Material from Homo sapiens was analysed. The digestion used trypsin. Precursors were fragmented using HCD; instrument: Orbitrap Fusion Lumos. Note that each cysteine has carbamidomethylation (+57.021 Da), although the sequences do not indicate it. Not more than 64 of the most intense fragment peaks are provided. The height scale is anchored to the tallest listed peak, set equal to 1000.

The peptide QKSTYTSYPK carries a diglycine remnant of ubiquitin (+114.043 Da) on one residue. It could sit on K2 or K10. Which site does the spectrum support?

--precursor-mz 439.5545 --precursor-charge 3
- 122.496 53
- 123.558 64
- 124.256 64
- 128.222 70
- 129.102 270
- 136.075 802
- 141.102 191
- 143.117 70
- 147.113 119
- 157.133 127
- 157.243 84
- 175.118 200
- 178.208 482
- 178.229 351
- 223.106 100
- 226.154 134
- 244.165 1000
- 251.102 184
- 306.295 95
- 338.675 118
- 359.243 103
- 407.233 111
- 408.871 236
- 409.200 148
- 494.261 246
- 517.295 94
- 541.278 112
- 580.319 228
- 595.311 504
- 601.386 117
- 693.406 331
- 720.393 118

With the modification on K2 there is a fit to y2 at 244.165, y4 at 494.261 and y5 at 595.311; with it on K10 there is not. The modified site is K2, giving QK(gg)STYTSYPK.

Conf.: confident
Identified fragments: 129.102: y1-H2O | 136.075: immonium Y | 147.113: y1 | 223.106: internal-SY-CO | 226.154: y2-H2O | 244.165: y2 | 251.102: internal-SY | 407.233: y3 | 494.261: y4 | 541.278: b4-H2O | 595.311: y5